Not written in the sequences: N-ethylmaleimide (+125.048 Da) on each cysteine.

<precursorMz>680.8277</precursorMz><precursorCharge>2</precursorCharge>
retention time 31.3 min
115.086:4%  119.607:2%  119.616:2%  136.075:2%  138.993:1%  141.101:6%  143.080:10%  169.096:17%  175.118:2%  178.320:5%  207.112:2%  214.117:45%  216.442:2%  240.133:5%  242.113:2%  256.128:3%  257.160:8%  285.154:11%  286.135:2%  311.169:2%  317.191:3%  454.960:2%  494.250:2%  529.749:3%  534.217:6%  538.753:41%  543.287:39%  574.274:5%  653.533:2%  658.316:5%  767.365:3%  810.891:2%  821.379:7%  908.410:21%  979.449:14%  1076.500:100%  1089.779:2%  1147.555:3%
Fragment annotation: y1 +R at 175.118, y3 +AA at 317.191, y5 +PE at 543.287, y6 +D at 658.316, y7 +Y at 821.379, y8 +S at 908.410, y9 +A at 979.449, y10 +P at 1076.500, y10^2 at 538.753, y11 +A at 1147.555, y11^2 at 574.274, b2 +AA at 143.080, b3 +A at 214.117, b4 +A at 285.154, y10-H2O^2 at 529.749, a2 at 115.086, a4 at 257.160, int. AP-CO at 141.101, int. AP at 169.096, int. AAP at 240.133, int. PAS at 256.128, int. AAAP at 311.169, int. PASYD at 534.217, Imm-Y at 136.075
Candidate peptides:
- AAAAPASYDPEAAR | high, 99%
Modifications: none
Molecular formula: C58H89N17O21
Calculated monoisotopic mass: 1359.6419 Da
Precursor error: -0.8 ppm
Observed mass: 1359.641 Da
Order taken from the database: P10-E11

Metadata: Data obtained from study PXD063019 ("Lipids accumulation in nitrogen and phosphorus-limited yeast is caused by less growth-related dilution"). Organisms in this study: Yarrowia lipolytica and Rhodotorula toruloides. Conditions of this sample: strain: IFO0880; material: cells; method: label-free data-dependent acquisition, Orbitrap Fusion Lumos. The peptides result from digestion with trypsin. For these spectra the fragmentation method was HCD.